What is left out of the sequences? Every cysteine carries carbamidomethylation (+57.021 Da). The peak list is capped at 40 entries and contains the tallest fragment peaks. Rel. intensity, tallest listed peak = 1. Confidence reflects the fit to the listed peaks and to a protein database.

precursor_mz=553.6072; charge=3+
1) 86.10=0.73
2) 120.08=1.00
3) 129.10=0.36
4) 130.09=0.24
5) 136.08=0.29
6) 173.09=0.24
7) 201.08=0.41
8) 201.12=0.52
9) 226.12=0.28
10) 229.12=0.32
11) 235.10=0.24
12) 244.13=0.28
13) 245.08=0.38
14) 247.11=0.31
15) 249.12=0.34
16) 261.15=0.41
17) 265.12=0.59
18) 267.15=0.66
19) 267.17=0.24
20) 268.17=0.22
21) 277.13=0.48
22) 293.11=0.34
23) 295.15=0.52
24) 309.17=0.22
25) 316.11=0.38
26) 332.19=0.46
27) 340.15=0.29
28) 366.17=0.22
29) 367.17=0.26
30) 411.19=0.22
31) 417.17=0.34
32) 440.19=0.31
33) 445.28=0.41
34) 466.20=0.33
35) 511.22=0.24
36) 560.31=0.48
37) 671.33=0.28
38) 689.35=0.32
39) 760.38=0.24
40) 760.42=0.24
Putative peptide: FFEYALGAAEDIANK
Confidence in the match: very high, 99%
Modifications: none | Chemical formula: C77H111N17O24 | Bond coverage: 7 of 14 | Measured neutral mass: 1657.800 Da
Peak identities: 120.08 -> F immonium; 86.10 -> L/I immonium; 267.15 -> a2; 265.12 -> internal EY-CO; 201.12 -> internal DI-CO; 295.15 -> b2; 560.31 -> y5; 277.13 -> b2-H2O; 332.19 -> y3; 261.15 -> y2; 445.28 -> y4; 316.11 -> internal AED; 293.11 -> internal EY; 229.12 -> internal DI; 689.35 -> y6; 136.08 -> Y immonium; 671.33 -> y6-H2O; 244.13 -> y2-NH3; 511.22 -> internal FEYA; 130.09 -> y1-NH3; 760.38 -> y7

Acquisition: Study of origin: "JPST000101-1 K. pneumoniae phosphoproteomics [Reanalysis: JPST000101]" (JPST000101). The analysed material came from Klebsiella pneumoniae. Sample details: extract: phosphopeptide enrichment. Proteolysis: trypsin. Mass spectrometer used: TripleTOF 5600.